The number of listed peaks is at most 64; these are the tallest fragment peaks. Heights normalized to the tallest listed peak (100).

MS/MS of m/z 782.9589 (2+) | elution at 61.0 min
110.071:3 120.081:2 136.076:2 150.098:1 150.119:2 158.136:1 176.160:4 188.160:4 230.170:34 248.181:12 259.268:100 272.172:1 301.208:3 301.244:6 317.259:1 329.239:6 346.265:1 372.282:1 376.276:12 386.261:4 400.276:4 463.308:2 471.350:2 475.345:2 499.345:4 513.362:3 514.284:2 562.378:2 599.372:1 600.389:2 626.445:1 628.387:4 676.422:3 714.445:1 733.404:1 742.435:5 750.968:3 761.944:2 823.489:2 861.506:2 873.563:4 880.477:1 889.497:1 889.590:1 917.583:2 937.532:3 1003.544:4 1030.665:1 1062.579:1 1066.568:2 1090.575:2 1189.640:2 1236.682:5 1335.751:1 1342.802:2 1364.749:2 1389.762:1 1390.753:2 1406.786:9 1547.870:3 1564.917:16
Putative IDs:
1) (tmt)-VGLENFNSVK(tmt) | confident, 99%
Monoisotopic mass: 1563.9026 Da
Bond coverage: 9 of 9
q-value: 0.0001
Protein match: Uncharacterized ABC transporter ATP-binding protein YybJ (yybJ, P37494)
Location: 116-125
Taxon: Bacillus subtilis
Neutral mass: 1563.903 Da
Fragment assignments: immonium F (120.081) | tag ion (230.170) | a1 (301.244) | b1 (329.239) | y1 (376.276) | b2 (386.261) | a3 (471.350) | y2 (475.345) | b3 (499.345) | y3 (562.378) | a4 (600.389) | b4 (628.387) | y4 (676.422) | b5 (742.435) | y5 (823.489) | a6 (861.506) | b6 (889.497) | y6 (937.532) | b7 (1003.544) | a8 (1062.579) | y7 (1066.568) | b8 (1090.575) | b9 (1189.640) | y9 (1236.682) | p (1564.917)

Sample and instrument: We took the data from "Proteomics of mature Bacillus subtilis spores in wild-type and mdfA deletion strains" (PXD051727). The biological material was derived from Bacillus subtilis PY79. Experimental condition: strain: PY79; material: mature spores; extract: high pH reversed-phase peptide fraction; fraction: 6. Peptides were generated by digestion with trypsin. MS used: Orbitrap Fusion.